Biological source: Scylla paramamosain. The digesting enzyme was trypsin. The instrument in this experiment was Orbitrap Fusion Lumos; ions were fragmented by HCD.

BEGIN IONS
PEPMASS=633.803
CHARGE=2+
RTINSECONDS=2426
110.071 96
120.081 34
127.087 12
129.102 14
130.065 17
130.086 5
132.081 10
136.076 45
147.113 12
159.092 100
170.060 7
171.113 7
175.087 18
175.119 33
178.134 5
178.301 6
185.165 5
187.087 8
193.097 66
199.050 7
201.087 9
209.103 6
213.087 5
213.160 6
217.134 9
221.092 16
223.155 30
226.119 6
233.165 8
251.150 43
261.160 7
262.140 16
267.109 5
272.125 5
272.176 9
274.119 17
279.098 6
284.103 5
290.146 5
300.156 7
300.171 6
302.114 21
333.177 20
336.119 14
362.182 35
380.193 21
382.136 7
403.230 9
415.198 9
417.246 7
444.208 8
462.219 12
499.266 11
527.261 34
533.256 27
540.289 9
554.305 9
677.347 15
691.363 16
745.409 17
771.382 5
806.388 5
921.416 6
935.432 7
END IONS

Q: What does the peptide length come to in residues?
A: Length: 11 residues.

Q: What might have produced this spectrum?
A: GYDWIVAEADK (prob. 99%)

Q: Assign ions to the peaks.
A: 159.092 [immonium W], 193.097 [a2], 136.076 [immonium Y], 533.256 [y5], 333.177 [y3], 745.409 [y7], 262.140 [y2], 221.092 [b2], 129.102 [y1-H2O], 336.119 [b3], 147.113 [y1], 462.219 [y4], 415.198 [internal DWI], 444.208 [y4-H2O], 300.156 [internal VAE], 272.125 [internal AEA], 130.086 [y1-NH3]